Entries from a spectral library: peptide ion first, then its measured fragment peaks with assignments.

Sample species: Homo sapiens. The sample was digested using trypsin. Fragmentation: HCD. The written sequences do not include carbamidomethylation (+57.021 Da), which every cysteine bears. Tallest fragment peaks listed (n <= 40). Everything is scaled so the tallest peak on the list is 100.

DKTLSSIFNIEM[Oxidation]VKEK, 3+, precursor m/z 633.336
- 120.0807 <100> <imm F>
- 129.1022 <98> <y1-H2O>
- 779.3945 <71> <y6>
- 1006.5146 <58> <b9>
- 892.4794 <43> <b8>
- 745.4078 <41> <b7>
- 1153.5844 <36> <y9>
- 244.1291 <27> <b2>
- 1007.5352 <26>
- 187.1441 <25>
- 226.1184 <23> <b2-H2O>
- 777.4321 <22>
- 989.5353 <21>
- 727.4180 <21>
- 147.1125 <21> <y1>
- 828.4781 <20> <y7-CH4SO>
- 780.4174 <20>
- 577.3149 <19>
- 504.2651 <18>
- 209.0920 <17>
- 827.9615 <17>
- 404.2554 <17> <y3>
- 136.0750 <17>
- 503.7690 <17> <b9 2+>
- 650.3624 <16> <y5>
- 746.4268 <16>
- 988.5368 <16>
- 262.1182 <16> <internal-FN>
- 345.1785 <16> <b3>
- 446.7461 <16> <b8 2+>
- 721.3889 <15>
- 761.4000 <15> <y6-H2O>
- 130.0858 <15> <y1-NH3>
- 276.1556 <14> <y2>
- 1154.6365 <14>
- 893.4970 <14>
- 270.1440 <14>
- 715.4058 <14>
- 720.8934 <14>
- 614.3256 <13> <b6-H2O>
Estimated confidence: 0.99

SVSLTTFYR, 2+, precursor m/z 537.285
- 159.1122 <100> <a2>
- 887.4577 <62> <y7>
- 120.0805 <42> <imm F>
- 687.3422 <35> <y5>
- 187.1071 <26> <b2>
- 127.0862 <23>
- 136.0752 <19> <imm Y>
- 173.1277 <17> <internal-SL-CO>
- 787.3703 <14>
- 110.0713 <12>
- 159.0926 <12>
- 586.2947 <12> <y4>
- 175.1184 <11> <y1>
- 800.4249 <11> <y6>
- 256.1281 <10> <b3-H2O>
- 151.1375 <9>
- 129.1019 <9>
- 258.1588 <8>
- 560.2464 <8>
- 754.3218 <8>
- 274.1388 <7> <b3>
- 201.1227 <7> <internal-SL>
- 114.0911 <6>
- 133.1268 <6>
- 187.0866 <6>
- 855.4308 <6>
- 375.1667 <6>
- 286.1536 <6>
- 575.3600 <6>
- 775.4758 <6>
- 788.3607 <6>
- 191.1164 <5>
- 321.1544 <5> <y2-NH3>
- 134.1110 <5>
- 973.4528 <5>
- 485.2499 <5> <y3>
- 233.1629 <5>
- 641.3577 <5>
- 869.4469 <5> <y7-H2O>
- 489.2084 <5>
Estimated confidence: 0.99